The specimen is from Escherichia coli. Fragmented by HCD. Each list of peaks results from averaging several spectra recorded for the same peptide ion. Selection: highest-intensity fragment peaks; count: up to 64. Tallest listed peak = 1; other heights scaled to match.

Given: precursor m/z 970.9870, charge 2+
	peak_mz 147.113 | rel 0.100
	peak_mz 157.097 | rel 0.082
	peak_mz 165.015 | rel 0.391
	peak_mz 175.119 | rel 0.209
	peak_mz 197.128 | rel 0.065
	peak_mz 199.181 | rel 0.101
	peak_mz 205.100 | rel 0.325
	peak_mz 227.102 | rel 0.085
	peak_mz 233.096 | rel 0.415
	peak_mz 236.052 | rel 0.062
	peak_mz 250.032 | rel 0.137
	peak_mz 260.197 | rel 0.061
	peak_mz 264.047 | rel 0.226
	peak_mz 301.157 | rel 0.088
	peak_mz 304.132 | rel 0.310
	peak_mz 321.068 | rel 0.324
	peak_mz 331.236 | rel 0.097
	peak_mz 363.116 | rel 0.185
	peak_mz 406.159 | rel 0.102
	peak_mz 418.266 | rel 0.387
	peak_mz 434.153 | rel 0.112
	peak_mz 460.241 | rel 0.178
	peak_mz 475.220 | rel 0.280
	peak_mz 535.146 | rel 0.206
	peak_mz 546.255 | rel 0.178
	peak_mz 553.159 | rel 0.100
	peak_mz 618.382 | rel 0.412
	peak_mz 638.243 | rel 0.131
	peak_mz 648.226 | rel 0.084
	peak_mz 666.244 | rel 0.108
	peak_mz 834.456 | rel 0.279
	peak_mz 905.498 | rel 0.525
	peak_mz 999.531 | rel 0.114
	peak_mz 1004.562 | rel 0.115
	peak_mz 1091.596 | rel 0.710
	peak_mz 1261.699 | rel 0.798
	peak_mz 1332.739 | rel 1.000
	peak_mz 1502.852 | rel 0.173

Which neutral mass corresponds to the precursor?
The expression (m/z − 1.00728) × 2 evaluates to 1939.959 Da.

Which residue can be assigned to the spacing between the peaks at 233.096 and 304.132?
Spacing 71.036 -> alanine (A), residue mass 71.037.

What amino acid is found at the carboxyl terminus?
K (lysine).

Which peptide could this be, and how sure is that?
  TMAC[Dioxidation]GIAGLSVATDSLSAIK (confidence 0.99)

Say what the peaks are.
y1+ = 147.113, a2+ = 205.100, b2+ = 233.096, y2+ = 260.197, b3+ = 304.132, y3+ = 331.236, y4+ = 418.266, y6+ = 618.382, y8+ = 834.456, y9+ = 905.498, y10+ = 1004.562, y11+ = 1091.596, y13+ = 1261.699, y14+ = 1332.739, y16+ = 1502.852

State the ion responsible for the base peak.
m/z 1332.739 is labelled y14+, which refers to the last 14 residues (AGLSVATDSLSAIK), charge 1+.

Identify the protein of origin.
PFL-like enzyme TdcE (tdcE, P42632), residues 526 to 545.

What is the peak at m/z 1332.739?
The peak at m/z 1332.739 is y14+: the last 14 residues (AGLSVATDSLSAIK), charge 1+.

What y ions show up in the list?
y1, y2, y3, y4, y6, y8, y9, y10, y11, y13, y14 and y16.